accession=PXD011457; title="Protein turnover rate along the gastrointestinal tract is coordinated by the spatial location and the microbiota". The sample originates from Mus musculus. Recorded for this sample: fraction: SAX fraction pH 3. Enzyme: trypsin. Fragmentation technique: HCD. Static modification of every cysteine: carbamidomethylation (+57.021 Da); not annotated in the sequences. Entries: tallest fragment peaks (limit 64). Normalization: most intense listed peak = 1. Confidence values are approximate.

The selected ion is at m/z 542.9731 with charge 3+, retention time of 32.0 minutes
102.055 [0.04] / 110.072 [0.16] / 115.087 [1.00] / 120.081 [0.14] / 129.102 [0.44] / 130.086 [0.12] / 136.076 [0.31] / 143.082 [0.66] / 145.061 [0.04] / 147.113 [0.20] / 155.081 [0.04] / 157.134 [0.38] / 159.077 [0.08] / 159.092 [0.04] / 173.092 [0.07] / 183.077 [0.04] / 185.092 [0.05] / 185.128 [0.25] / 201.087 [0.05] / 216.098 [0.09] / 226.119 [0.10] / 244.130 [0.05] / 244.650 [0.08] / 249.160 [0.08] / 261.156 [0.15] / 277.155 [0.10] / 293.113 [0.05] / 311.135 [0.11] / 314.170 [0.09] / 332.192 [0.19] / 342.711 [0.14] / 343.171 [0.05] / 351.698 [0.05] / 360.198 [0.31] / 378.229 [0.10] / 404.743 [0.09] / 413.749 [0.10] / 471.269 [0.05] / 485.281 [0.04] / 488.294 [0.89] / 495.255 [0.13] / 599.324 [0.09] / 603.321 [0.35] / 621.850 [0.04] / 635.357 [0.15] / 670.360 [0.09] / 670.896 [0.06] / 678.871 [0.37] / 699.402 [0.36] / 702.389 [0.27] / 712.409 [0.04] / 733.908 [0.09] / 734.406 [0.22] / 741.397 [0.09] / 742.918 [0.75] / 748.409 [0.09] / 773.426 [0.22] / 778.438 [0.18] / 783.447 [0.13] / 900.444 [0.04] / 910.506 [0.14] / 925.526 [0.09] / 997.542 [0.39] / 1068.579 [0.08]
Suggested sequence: AASGALRNLAVDARNK
Match probability: 99%
Chemical formula: C67H119N25O22
Error: +0.8 ppm
Cleavages seen: 11 of 15
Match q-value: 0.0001
Observed mass: 1625.897 Da
Peak annotations:
102.055 [0.04] ? / 110.072 [0.16] ? / 115.087 [1.00] a2 / 120.081 [0.14] ? / 129.102 [0.44] y1-H2O / 130.086 [0.12] y1-NH3 / 136.076 [0.31] ? / 143.082 [0.66] b2 / 145.061 [0.04] internal-SG / 147.113 [0.20] y1 / 155.081 [0.04] ? / 157.134 [0.38] internal-AL-CO / 159.077 [0.08] internal-AS / 159.092 [0.04] ? / 173.092 [0.07] ? / 183.077 [0.04] ? / 185.092 [0.05] ? / 185.128 [0.25] internal-AL / 201.087 [0.05] ? / 216.098 [0.09] internal-ASG / 226.119 [0.10] ? / 244.130 [0.05] y2-NH3 / 244.650 [0.08] y4²⁺ / 249.160 [0.08] ? / 261.156 [0.15] y2 / 277.155 [0.10] ? / 293.113 [0.05] ? / 311.135 [0.11] ? / 314.170 [0.09] ? / 332.192 [0.19] ? / 342.711 [0.14] ? / 343.171 [0.05] internal-DAR / 351.698 [0.05] y6²⁺ / 360.198 [0.31] ? / 378.229 [0.10] ? / 404.743 [0.09] ? / 413.749 [0.10] ? / 471.269 [0.05] y4-NH3 / 485.281 [0.04] ? / 488.294 [0.89] y4 / 495.255 [0.13] ? / 599.324 [0.09] ? / 603.321 [0.35] y5 / 621.850 [0.04] ? / 635.357 [0.15] ? / 670.360 [0.09] ? / 670.896 [0.06] y12²⁺ / 678.871 [0.37] ? / 699.402 [0.36] y13²⁺ / 702.389 [0.27] y6 / 712.409 [0.04] ? / 733.908 [0.09] y14-H2O²⁺ / 734.406 [0.22] y14-NH3²⁺ / 741.397 [0.09] b8 / 742.918 [0.75] y14²⁺ / 748.409 [0.09] ? / 773.426 [0.22] y7 / 778.438 [0.18] y15²⁺ / 783.447 [0.13] ? / 900.444 [0.04] ? / 910.506 [0.14] ? / 925.526 [0.09] b10 / 997.542 [0.39] ? / 1068.579 [0.08] ?